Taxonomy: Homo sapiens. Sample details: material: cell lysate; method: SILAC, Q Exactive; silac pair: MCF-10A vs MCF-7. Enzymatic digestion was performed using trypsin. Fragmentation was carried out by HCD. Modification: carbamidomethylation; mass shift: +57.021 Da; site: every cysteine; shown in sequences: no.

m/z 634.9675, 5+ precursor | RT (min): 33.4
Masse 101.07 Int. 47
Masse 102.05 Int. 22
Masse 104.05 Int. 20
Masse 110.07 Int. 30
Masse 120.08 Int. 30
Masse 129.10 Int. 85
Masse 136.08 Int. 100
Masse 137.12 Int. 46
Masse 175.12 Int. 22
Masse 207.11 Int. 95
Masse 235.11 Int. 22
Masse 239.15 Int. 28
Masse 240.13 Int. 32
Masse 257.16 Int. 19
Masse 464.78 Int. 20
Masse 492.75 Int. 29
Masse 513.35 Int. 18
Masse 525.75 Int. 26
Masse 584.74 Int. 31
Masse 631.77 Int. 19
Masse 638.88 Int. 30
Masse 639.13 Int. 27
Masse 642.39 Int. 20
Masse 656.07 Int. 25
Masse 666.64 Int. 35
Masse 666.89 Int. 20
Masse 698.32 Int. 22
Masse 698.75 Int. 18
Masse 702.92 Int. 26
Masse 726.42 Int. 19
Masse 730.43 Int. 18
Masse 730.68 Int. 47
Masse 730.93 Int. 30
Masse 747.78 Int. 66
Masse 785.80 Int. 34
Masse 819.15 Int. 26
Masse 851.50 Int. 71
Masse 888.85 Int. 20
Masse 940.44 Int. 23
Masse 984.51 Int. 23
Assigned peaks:
- 101.07: imm. Q
- 102.05: imm. E
- 120.08: imm. F
- 136.08: imm. Y
- 175.12: y1
- 207.11: a2
- 235.11: b2
- 464.78: y8^2
- 513.35: y4
- 642.39: y5
- 656.07: y17^3
- 698.75: y18^3
- 747.78: y19^3
- 819.15: y21^3
- 851.50: y22^3
First choice: AYQKQPTIFQNKKRVLLGETGKEKLPR, 90%
Modifications: none | Backbone bonds with an ion: 10 of 26 | Protein: Small ribosomal subunit protein uS17 (RPS11, P62280) | Species: Homo sapiens | Observed mass: 3169.801 Da | Order not shown by the fragments: A1-Y2, Q3-Q5, T7-I8, N11-E19, T20-K22, K24-P26